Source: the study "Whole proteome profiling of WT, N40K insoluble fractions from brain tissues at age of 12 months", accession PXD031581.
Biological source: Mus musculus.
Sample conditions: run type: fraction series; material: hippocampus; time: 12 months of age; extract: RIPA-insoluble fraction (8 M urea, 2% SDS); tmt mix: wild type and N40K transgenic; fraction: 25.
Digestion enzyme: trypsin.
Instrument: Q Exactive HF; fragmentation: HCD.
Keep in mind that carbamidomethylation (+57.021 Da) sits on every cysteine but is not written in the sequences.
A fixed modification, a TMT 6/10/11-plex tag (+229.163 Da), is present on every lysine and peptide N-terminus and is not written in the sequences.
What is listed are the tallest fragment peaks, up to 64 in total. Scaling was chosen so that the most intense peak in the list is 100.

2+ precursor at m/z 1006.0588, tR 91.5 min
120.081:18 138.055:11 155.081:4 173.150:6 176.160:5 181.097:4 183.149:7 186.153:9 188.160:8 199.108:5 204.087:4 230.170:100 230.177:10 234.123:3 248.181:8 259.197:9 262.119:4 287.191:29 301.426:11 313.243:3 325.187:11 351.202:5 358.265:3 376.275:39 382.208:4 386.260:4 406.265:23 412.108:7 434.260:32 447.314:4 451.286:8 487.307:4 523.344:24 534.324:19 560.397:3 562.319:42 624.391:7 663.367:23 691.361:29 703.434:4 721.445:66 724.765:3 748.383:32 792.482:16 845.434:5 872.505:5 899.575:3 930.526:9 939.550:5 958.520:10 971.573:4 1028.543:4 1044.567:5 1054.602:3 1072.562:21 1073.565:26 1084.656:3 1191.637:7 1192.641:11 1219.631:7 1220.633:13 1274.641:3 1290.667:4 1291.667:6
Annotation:
| m/z | ion |
|---|---|
| 376.275 | y1 |
| 523.344 | y2 |
| 624.391 | y3 |
| 721.445 | y4 |
| 792.482 | y5 |
| 939.550 | y6 |
| 287.191 | b1 |
| 434.260 | b2 |
| 562.319 | b3 |
| 691.361 | b4 |
| 748.383 | b5 |
| 845.434 | b6 |
| 958.520 | b7 |
| 1072.562 | b8 |
| 1219.631 | b9 |
| 1290.667 | b10 |
| 358.265 | y1-18 |
| 703.434 | y4-18 |
| 259.197 | a1 |
| 406.265 | a2 |
| 534.324 | a3 |
| 663.367 | a4 |
| 930.526 | a7 |
| 1044.567 | a8 |
| 1191.637 | a9 |
| 155.081 | internal-GP |
| 181.097 | internal-PT-18 |
| 199.108 | internal-PT |
| 234.123 | internal-NF-28 |
| 262.119 | internal-NF |
| 325.187 | internal-PLN |
| 382.208 | internal-GPLN |
| 120.081 | Imm-F |
| 230.170 | cleaved tag |
| 1073.565 | b8+i |
Candidate: GFQEGPLNFAPTFK, very high, 99%
Modifications: only the fixed ones
Monoisotopic mass: 2010.0980 Da
Explained intensity: 79%
Bond coverage: 13 of 13
Protein's organism: Mus musculus
Measured neutral mass: 2010.103 Da
Stretches of unproven order: none